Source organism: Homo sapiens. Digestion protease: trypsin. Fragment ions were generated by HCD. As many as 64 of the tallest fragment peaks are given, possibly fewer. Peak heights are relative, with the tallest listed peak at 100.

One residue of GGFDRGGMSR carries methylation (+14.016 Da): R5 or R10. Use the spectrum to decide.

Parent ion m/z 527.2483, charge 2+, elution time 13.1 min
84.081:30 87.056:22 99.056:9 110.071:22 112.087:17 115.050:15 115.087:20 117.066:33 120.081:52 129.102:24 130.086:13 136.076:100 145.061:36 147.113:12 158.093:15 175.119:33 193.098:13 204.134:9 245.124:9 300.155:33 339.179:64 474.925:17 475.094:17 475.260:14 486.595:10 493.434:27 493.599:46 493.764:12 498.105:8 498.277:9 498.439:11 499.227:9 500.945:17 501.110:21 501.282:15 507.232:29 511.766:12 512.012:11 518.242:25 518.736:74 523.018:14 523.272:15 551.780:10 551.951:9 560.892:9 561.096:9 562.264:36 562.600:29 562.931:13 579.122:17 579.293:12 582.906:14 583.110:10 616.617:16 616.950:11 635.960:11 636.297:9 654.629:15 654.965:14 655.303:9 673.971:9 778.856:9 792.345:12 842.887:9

When tested against y_1 at 175.119, y_5 at 507.232 and b_8 at 792.345, the placement at R5 holds and the placement at R10 does not. The modification sits at R5, so the peptide is GGFDR(+14.02)GGMSR.

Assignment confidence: very high, 98%
Annotation: {"a_2": 87.056, "immonium R-NH3": 112.087, "b_2": 115.050, "immonium F": 120.081, "y_1-NH3": 158.093, "y_1": 175.119, "y_2-NH3": 245.124, "y_6 2+": 339.179, "y_5": 507.232, "parent-H2O 2+": 518.242, "parent-NH3 2+": 518.736, "b_8": 792.345}